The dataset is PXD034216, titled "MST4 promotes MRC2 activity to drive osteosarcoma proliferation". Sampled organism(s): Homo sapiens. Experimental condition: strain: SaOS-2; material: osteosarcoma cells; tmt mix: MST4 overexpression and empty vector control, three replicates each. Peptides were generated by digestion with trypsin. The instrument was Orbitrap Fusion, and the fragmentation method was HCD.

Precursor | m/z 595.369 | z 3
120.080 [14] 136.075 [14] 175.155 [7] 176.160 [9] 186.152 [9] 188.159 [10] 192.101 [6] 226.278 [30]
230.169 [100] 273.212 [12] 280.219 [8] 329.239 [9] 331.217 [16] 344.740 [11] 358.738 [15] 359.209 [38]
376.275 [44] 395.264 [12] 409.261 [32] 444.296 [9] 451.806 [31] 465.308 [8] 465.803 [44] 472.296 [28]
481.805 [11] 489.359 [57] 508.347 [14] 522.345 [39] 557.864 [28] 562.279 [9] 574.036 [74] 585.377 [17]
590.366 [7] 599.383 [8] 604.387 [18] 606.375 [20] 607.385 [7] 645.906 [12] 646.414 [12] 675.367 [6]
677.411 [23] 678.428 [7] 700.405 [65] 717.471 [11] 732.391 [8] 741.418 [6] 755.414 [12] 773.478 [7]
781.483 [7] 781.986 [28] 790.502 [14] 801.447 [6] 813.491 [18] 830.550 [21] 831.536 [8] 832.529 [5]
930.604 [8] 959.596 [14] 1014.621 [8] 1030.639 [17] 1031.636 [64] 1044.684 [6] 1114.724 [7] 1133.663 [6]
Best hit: (tmt)-K(tmt)ETLLAM(ox)FK(tmt), probability 98%
Formula: C74[13C]12H145N14[15N]3O20S; Explained intensity: 34%; Bonds covered: 6 of 8; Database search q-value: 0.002; Protein: Threonine--tRNA ligase 1, cytoplasmic (TARS1, P26639); Residues: 223-231; Measured neutral mass: 1783.085 Da; Residues whose order the peaks leave open: K1-E2, M7-F8
Peak annotations: 120.080 -> imm. F, 230.169 -> whole tag, 358.738 -> b2²⁺, 376.275 -> y1, 409.261 -> b3²⁺, 465.803 -> b4²⁺, 522.345 -> b5²⁺, 557.864 -> b6²⁺, 574.036 -> precursor-CH4SO³⁺, 741.418 -> y4, 790.502 -> y5-CH4SO, 930.604 -> b4, 1114.724 -> b6